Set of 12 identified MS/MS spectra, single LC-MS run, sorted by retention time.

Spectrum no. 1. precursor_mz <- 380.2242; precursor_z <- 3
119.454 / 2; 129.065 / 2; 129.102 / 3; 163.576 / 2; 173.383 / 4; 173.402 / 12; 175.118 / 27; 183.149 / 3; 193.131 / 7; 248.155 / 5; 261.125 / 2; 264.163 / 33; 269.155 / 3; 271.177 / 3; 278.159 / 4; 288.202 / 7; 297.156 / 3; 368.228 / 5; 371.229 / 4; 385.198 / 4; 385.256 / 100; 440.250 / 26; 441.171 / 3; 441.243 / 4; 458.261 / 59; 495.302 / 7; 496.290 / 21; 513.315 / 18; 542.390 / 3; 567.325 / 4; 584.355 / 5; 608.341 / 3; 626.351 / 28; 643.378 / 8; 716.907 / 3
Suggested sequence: KLESPAQPLR [high, 99%]
Error: +0.1 ppm | Organism: Ferrimicrobium acidiphilum
Fragment annotation:
m/z 175.118: y1
m/z 288.202: y2
m/z 385.256: y3
m/z 193.131: y3++
m/z 513.315: y4
m/z 584.355: y5
m/z 371.229: b3
m/z 458.261: b4
m/z 278.159: b5++
m/z 626.351: b6
m/z 271.177: y2-NH3
m/z 368.228: y3-NH3
m/z 495.302: y4-H2O
m/z 496.290: y4-NH3
m/z 567.325: y5-NH3
m/z 440.250: b4-H2O
m/z 269.155: b5-H2O++
m/z 608.341: b6-H2O
m/z 297.156: int(PAQ)

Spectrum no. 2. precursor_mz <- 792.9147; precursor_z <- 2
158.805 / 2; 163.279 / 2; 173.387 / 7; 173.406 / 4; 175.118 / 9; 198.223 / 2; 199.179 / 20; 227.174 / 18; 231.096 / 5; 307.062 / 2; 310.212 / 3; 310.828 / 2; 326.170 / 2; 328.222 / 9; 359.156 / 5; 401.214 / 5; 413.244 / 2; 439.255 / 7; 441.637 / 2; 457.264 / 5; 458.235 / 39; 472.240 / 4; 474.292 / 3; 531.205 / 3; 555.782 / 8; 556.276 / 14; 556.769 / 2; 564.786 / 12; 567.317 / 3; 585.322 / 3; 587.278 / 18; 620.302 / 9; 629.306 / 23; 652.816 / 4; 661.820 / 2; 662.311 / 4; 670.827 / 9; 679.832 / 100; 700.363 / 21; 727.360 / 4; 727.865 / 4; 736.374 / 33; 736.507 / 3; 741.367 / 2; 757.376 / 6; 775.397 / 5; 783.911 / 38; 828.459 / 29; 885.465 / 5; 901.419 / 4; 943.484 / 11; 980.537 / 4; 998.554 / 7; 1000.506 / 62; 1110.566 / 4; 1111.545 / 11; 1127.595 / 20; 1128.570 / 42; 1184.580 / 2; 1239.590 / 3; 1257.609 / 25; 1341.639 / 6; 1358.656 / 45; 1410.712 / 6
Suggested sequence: LLTEQGDKLEGPER [high, 99%]
Error: -0.4 ppm | Organism: Ferrimicrobium acidiphilum
Fragment annotation:
m/z 175.118: y1
m/z 401.214: y3
m/z 458.235: y4
m/z 587.278: y5
m/z 700.363: y6
m/z 828.459: y7
m/z 943.484: y8
m/z 1000.506: y9
m/z 1128.570: y10
m/z 564.786: y10++
m/z 1257.609: y11
m/z 629.306: y11++
m/z 1358.656: y12
m/z 679.832: y12++
m/z 736.374: y13++
m/z 227.174: b2
m/z 328.222: b3
m/z 457.264: b4
m/z 585.322: b5
m/z 757.376: b7
m/z 885.465: b8
m/z 998.554: b9
m/z 1127.595: b10
m/z 1410.712: b13
m/z 1111.545: y10-NH3
m/z 556.276: y10-NH3++
m/z 1239.590: y11-H2O
m/z 620.302: y11-H2O++
m/z 1341.639: y12-NH3
m/z 670.827: y12-H2O++
m/z 727.865: y13-NH3++
m/z 310.212: b3-H2O
m/z 439.255: b4-H2O
m/z 567.317: b5-H2O
m/z 980.537: b9-H2O
m/z 1110.566: b10-NH3
m/z 555.782: b10-NH3++
m/z 199.179: a2
m/z 783.911: parent-H2O++
m/z 231.096: int(TE)
m/z 359.156: int(TEQ)
m/z 472.240: int(LTEQ)

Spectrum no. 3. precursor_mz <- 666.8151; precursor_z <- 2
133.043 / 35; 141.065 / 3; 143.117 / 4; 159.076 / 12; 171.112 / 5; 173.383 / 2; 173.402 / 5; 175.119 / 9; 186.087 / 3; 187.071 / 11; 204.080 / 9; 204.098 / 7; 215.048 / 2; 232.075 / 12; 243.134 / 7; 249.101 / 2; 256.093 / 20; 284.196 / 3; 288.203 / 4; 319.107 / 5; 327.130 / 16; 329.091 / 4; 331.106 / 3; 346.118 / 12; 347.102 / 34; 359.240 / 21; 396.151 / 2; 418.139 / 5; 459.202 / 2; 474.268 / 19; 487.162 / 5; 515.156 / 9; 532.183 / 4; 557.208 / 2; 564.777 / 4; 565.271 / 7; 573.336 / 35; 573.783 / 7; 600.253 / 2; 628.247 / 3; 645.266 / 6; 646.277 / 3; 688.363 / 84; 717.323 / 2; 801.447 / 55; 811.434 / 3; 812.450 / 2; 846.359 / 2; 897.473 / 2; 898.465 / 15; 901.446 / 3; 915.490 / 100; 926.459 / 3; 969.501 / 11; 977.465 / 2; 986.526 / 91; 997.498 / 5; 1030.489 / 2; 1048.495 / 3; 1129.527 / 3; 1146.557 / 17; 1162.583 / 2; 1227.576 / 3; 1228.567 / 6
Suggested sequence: DAC[+57.0215]ANLDVDALR [high, 99%]
Error: +1.3 ppm | Organism: Ferrimicrobium acidiphilum
Fragment annotation:
m/z 175.119: y1
m/z 288.203: y2
m/z 359.240: y3
m/z 474.268: y4
m/z 573.336: y5
m/z 688.363: y6
m/z 801.447: y7
m/z 915.490: y8
m/z 986.526: y9
m/z 1146.557: y10
m/z 573.783: y10++
m/z 187.071: b2
m/z 347.102: b3
m/z 418.139: b4
m/z 532.183: b5
m/z 645.266: b6
m/z 897.473: y8-H2O
m/z 898.465: y8-NH3
m/z 969.501: y9-NH3
m/z 1129.527: y10-NH3
m/z 564.777: y10-H2O++
m/z 565.271: y10-NH3++
m/z 329.091: b3-H2O
m/z 515.156: b5-NH3
m/z 159.076: a2
m/z 319.107: a3
m/z 186.087: int(AN)
m/z 204.080: int(AC[+57.0215]-CO)
m/z 232.075: int(AC[+57.0215])
m/z 346.118: int(C[+57.0215]AN)
m/z 459.202: int(C[+57.0215]ANL)
m/z 133.043: immonium C(cam)
Probable second peptide in the scan: AVLAAKEEMGAEL [z=2] - b2 171.112, b3 284.196, b8 812.450, y9 977.465, y10 1048.495

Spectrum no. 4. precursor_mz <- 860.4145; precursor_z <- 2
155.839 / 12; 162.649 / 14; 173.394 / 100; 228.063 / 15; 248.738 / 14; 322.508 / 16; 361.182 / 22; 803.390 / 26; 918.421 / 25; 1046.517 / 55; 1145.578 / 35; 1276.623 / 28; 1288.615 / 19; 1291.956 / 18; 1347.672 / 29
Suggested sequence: SGEVAMVKDVLDDGER [fairly high, 90%]
Error: -0.0 ppm | Organism: Ferrimicrobium acidiphilum
Fragment annotation:
m/z 361.182: y3
m/z 803.390: y7
m/z 918.421: y8
m/z 1046.517: y9
m/z 1145.578: y10
m/z 1276.623: y11
m/z 1347.672: y12

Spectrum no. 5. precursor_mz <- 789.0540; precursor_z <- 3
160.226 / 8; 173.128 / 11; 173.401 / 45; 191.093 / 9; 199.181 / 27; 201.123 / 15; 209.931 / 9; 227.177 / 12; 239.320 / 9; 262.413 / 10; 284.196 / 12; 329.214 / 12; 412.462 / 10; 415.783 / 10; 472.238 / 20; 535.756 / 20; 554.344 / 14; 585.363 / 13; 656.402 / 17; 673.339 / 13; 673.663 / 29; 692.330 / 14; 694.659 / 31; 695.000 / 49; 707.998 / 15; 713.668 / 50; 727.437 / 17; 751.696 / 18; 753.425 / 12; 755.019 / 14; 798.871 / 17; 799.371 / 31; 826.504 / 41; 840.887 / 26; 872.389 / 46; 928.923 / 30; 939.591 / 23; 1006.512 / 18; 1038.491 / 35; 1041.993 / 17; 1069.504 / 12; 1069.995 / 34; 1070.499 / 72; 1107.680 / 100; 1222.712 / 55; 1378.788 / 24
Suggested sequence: LLGPQLM[+15.9949]FAGGGHPTTAWYGM[+15.9949]K [fairly high, 90%]
Error: +0.3 ppm | Organism: Ferrimicrobium acidiphilum
Fragment annotation:
m/z 872.389: y7
m/z 1070.499: y9
m/z 535.756: y9++
m/z 798.871: y15++
m/z 928.923: y17++
m/z 694.659: y19+++
m/z 1069.995: y20++
m/z 713.668: y20+++
m/z 227.177: b2
m/z 284.196: b3
m/z 199.181: a2
m/z 799.371: y15++ M+1

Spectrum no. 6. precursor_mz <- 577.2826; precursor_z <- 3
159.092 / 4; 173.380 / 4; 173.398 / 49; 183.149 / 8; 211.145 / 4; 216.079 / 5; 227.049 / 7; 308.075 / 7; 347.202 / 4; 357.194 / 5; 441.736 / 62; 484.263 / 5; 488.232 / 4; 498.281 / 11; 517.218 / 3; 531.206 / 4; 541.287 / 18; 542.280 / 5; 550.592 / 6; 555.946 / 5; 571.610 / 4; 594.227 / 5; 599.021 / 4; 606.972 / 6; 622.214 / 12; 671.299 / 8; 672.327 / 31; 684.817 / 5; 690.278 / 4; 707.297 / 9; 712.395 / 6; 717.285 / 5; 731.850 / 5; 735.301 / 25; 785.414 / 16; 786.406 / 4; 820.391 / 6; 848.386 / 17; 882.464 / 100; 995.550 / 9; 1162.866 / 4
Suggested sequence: C[+57.0215]M[+15.9949]AGWLLPLMGHATR [high, 99%]
Error: -0.1 ppm | Organism: Ferrimicrobium acidiphilum
Fragment annotation:
m/z 347.202: y3
m/z 484.263: y4
m/z 541.287: y5
m/z 672.327: y6
m/z 785.414: y7
m/z 882.464: y8
m/z 441.736: y8++
m/z 995.550: y9
m/z 498.281: y9++
m/z 308.075: b2
m/z 622.214: b5
m/z 735.301: b6
m/z 848.386: b7
m/z 671.299: b6-CH4SO
m/z 717.285: b6-H2O
m/z 820.391: a7
m/z 571.610: parent-NH3+++
m/z 183.149: int(LP-CO)
m/z 211.145: int(LP)
m/z 357.194: int(GWL)
m/z 159.092: immonium W

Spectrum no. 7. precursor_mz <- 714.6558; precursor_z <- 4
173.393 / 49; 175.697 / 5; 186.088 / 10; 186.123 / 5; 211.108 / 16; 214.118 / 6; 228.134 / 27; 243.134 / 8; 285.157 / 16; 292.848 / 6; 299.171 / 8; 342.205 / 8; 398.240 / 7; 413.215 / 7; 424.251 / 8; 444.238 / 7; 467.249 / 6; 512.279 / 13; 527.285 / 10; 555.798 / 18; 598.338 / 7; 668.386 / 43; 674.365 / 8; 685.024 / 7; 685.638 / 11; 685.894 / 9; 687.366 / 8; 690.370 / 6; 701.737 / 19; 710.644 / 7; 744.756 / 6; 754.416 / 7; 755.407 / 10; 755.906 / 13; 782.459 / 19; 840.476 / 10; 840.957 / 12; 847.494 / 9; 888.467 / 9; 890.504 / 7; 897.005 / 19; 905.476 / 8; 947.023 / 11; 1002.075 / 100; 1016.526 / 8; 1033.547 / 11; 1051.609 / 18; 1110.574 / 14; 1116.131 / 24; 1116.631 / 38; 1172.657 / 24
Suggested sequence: VQANVIEVPILAVHSLTSHPYVIVEK [fairly high, 90%]
Error: -0.5 ppm | Organism: Ferrimicrobium acidiphilum
Fragment annotation:
m/z 847.494: y7
m/z 424.251: y7++
m/z 755.407: y13++
m/z 897.005: y16++
m/z 598.338: y16+++
m/z 1002.075: y18++
m/z 668.386: y18+++
m/z 1051.609: y19++
m/z 1116.131: y20++
m/z 1172.657: y21++
m/z 228.134: b2
m/z 299.171: b3
m/z 413.215: b4
m/z 512.279: b5
m/z 754.416: b7
m/z 527.285: y9-H2O++
m/z 211.108: b2-NH3
m/z 186.088: int(AN)
m/z 186.123: int(NV-CO)
m/z 214.118: int(NV)
m/z 243.134: int(IE)
m/z 285.157: int(ANV)
m/z 342.205: int(VIE)
m/z 398.240: int(ANVI)
m/z 755.906: y13++ M+1
m/z 1116.631: y20++ M+1

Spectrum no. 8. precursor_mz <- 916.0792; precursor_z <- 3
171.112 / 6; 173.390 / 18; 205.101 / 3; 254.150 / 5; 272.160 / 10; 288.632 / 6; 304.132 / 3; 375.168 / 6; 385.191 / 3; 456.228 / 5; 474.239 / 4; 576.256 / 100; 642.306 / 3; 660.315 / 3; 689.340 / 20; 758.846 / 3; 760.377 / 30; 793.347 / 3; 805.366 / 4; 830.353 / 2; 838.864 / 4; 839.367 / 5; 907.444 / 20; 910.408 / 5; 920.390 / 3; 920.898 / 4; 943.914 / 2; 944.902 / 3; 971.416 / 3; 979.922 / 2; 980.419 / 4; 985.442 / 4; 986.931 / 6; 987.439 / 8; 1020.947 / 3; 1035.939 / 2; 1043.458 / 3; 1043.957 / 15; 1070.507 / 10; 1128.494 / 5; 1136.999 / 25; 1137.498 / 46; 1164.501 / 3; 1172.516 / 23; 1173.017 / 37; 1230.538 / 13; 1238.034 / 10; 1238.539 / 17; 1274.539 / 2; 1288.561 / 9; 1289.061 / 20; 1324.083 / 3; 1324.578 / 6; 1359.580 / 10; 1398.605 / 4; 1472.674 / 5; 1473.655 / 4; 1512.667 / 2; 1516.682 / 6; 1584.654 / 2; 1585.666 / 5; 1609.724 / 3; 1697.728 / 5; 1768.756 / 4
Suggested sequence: VATMAWNSFEHLEC[+57.0215]YFAIPC[+57.0215]SGR [high, 99%]
Error: +0.7 ppm | Organism: Ferrimicrobium acidiphilum
Fragment annotation:
m/z 576.256: y5
m/z 288.632: y5++
m/z 689.340: y6
m/z 760.377: y7
m/z 907.444: y8
m/z 1070.507: y9
m/z 1230.538: y10
m/z 1359.580: y11
m/z 1472.674: y12
m/z 1609.724: y13
m/z 805.366: y13++
m/z 986.931: y16++
m/z 1043.957: y17++
m/z 1136.999: y18++
m/z 1172.516: y19++
m/z 1238.034: y20++
m/z 1288.561: y21++
m/z 1324.083: y22++
m/z 171.112: b2
m/z 272.160: b3
m/z 474.239: b5
m/z 660.315: b6
m/z 1137.498: b10
m/z 1516.682: b13
m/z 758.846: b13++
m/z 838.864: b14++
m/z 920.390: b15++
m/z 1128.494: y18-NH3++
m/z 254.150: b3-H2O
m/z 385.191: b4-H2O
m/z 456.228: b5-H2O
m/z 642.306: b6-H2O
m/z 830.353: b14-NH3++
m/z 910.408: parent-NH3+++
m/z 304.132: int(ATM)
m/z 375.168: int(ATMA)
m/z 839.367: b14++ M+1
m/z 920.898: b15++ M+1
m/z 987.439: y16++ M+1
m/z 1173.017: y19++ M+1
m/z 1238.539: y20++ M+1
m/z 1289.061: y21++ M+1
m/z 1324.578: y22++ M+1

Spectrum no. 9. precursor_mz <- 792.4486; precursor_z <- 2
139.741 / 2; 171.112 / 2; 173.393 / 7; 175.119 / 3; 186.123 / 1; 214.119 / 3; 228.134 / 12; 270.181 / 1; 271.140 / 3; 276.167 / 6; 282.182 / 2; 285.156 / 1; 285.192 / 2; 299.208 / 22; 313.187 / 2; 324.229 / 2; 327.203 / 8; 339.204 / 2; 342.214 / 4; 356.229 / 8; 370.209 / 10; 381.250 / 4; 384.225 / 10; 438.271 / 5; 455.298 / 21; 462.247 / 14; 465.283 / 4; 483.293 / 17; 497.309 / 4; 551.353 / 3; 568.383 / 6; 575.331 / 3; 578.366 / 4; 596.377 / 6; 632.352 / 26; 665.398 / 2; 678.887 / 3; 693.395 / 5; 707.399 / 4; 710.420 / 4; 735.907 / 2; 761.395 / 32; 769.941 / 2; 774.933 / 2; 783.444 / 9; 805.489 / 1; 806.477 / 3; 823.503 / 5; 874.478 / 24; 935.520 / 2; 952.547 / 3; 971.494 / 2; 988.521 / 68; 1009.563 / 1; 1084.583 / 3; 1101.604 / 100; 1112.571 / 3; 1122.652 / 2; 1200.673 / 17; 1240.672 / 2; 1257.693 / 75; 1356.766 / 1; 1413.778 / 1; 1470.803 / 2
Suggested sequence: LGGVGVLNLEGLWTR [high, 99%]
Error: -0.3 ppm | Organism: Ferrimicrobium acidiphilum
Fragment annotation:
m/z 175.119: y1
m/z 276.167: y2
m/z 462.247: y3
m/z 575.331: y4
m/z 632.352: y5
m/z 761.395: y6
m/z 874.478: y7
m/z 988.521: y8
m/z 1101.604: y9
m/z 1200.673: y10
m/z 1257.693: y11
m/z 1356.766: y12
m/z 678.887: y12++
m/z 1413.778: y13
m/z 707.399: y13++
m/z 1470.803: y14
m/z 735.907: y14++
m/z 171.112: b2
m/z 228.134: b3
m/z 327.203: b4
m/z 384.225: b5
m/z 483.293: b6
m/z 596.377: b7
m/z 710.420: b8
m/z 823.503: b9
m/z 952.547: b10
m/z 1009.563: b11
m/z 1122.652: b12
m/z 971.494: y8-NH3
m/z 1084.583: y9-NH3
m/z 1240.672: y11-NH3
m/z 465.283: b6-H2O
m/z 578.366: b7-H2O
m/z 693.395: b8-NH3
m/z 805.489: b9-H2O
m/z 806.477: b9-NH3
m/z 935.520: b10-NH3
m/z 299.208: a4
m/z 356.229: a5
m/z 455.298: a6
m/z 568.383: a7
m/z 783.444: parent-H2O++
m/z 214.119: int(GGV)
m/z 270.181: int(GVL)
m/z 271.140: int(GGVG)
m/z 313.187: int(GVGV)

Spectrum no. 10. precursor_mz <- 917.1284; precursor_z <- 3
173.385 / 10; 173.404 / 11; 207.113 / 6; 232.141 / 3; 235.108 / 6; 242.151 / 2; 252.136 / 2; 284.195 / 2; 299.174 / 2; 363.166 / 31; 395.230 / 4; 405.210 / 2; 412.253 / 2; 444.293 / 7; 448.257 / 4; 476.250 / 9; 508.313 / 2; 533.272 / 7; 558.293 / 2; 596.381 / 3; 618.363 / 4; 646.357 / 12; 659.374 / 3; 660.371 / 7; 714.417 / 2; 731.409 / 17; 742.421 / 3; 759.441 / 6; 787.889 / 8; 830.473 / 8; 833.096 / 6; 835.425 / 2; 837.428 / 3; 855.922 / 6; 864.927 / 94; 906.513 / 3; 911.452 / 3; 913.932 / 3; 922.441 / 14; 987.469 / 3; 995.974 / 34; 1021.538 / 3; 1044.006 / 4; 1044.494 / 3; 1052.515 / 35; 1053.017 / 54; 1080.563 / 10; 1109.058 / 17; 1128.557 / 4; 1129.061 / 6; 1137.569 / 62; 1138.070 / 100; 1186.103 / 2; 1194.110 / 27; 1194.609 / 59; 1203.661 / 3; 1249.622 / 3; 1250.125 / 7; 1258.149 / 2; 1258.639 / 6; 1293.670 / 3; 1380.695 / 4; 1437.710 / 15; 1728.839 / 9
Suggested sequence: YAQLGLLFDPGHGWNYSVATDVLGR [high, 99%]
Error: -1.0 ppm | Organism: Ferrimicrobium acidiphilum
Fragment annotation:
m/z 232.141: y2
m/z 444.293: y4
m/z 660.371: y6
m/z 731.409: y7
m/z 830.473: y8
m/z 1080.563: y10
m/z 1194.609: y11
m/z 1380.695: y12
m/z 1437.710: y13
m/z 787.889: y14++
m/z 1728.839: y16
m/z 864.927: y16++
m/z 922.441: y17++
m/z 995.974: y18++
m/z 1052.515: y19++
m/z 1109.058: y20++
m/z 1137.569: y21++
m/z 1194.110: y22++
m/z 1258.149: y23++
m/z 1293.670: y24++
m/z 235.108: b2
m/z 363.166: b3
m/z 476.250: b4
m/z 533.272: b5
m/z 646.357: b6
m/z 759.441: b7
m/z 906.513: b8
m/z 1021.538: b9
m/z 855.922: y16-H2O++
m/z 913.932: y17-NH3++
m/z 987.469: y18-NH3++
m/z 1044.006: y19-NH3++
m/z 1128.557: y21-H2O++
m/z 1129.061: y21-NH3++
m/z 1249.622: y23-NH3++
m/z 742.421: b7-NH3
m/z 207.113: a2
m/z 448.257: a4
m/z 618.363: a6
m/z 911.452: parent-NH3+++
m/z 242.151: int(QL)
m/z 284.195: int(LGL)
m/z 299.174: int(QLG)
m/z 412.253: int(QLGL)
m/z 1053.017: y19++ M+1
m/z 1138.070: y21++ M+1
m/z 1250.125: y23-NH3++ M+1

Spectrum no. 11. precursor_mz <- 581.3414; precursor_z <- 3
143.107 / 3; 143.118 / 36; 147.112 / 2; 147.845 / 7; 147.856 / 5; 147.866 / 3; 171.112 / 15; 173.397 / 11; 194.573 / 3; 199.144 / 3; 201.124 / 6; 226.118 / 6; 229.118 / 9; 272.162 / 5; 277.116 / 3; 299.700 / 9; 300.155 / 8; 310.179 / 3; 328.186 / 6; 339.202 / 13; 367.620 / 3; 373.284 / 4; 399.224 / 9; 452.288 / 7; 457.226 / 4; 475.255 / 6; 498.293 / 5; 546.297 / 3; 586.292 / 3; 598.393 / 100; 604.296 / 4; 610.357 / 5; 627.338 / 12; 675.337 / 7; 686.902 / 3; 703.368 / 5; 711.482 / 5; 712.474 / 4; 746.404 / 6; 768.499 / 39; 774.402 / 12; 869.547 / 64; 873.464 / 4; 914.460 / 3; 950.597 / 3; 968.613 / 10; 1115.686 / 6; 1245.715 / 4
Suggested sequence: GIEVVEFVTGIPQLLK [high, 99%]
Error: -0.1 ppm | Organism: Ferrimicrobium acidiphilum
Fragment annotation:
m/z 147.112: y1
m/z 373.284: y3
m/z 598.393: y5
m/z 299.700: y5++
m/z 711.482: y6
m/z 768.499: y7
m/z 869.547: y8
m/z 968.613: y9
m/z 1115.686: y10
m/z 171.112: b2
m/z 300.155: b3
m/z 399.224: b4
m/z 498.293: b5
m/z 627.338: b6
m/z 774.402: b7
m/z 873.464: b8
m/z 950.597: y9-H2O
m/z 143.118: a2
m/z 272.162: a3
m/z 746.404: a7
m/z 199.144: int(VV)
m/z 201.124: int(VT)
m/z 226.118: int(PQ)
m/z 229.118: int(EV)
m/z 277.116: int(EF)
m/z 310.179: int(EVV-H2O)
m/z 328.186: int(EVV)
m/z 339.202: int(IPQ)
m/z 452.288: int(IPQL)
m/z 457.226: int(EVVE)
m/z 475.255: int(VVEF)

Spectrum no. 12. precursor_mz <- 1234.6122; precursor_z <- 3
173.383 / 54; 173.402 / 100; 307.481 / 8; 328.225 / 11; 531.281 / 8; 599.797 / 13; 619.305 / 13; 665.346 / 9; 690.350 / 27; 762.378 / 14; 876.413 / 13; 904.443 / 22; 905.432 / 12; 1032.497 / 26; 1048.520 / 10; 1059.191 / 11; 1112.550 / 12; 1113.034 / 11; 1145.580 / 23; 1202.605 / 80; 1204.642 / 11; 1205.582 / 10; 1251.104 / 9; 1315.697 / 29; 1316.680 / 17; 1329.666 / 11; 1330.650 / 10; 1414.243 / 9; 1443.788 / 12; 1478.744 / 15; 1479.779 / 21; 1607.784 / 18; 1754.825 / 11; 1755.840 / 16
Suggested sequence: YAGQDKVNPGSVILSGVMMFEYLGLQDVADDITR [fairly high, 90%]
Error: +0.8 ppm | Organism: Ferrimicrobium acidiphilum
Fragment annotation:
m/z 619.305: y5
m/z 690.350: y6
m/z 904.443: y8
m/z 1032.497: y9
m/z 1145.580: y10
m/z 1202.605: y11
m/z 1315.697: y12
m/z 1478.744: y13
m/z 1607.784: y14
m/z 1754.825: y15
m/z 762.378: b7
m/z 876.413: b8
m/z 1329.666: b13
m/z 665.346: b13++
m/z 1112.550: b21++
m/z 599.797: b12-H2O++
m/z 1755.840: b33-NH3++

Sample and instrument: Sample organism: Ferrimicrobium acidiphilum DSM 19497. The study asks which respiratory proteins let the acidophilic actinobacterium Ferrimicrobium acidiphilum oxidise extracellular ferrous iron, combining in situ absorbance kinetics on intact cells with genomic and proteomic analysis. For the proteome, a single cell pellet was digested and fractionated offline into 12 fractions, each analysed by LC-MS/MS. Sample conditions: run type: fraction series; strain: DSM 19497; material: cells; fraction: basic reverse phase fraction 05. Protease: trypsin. Instrument = Orbitrap Fusion; fragmentation = HCD.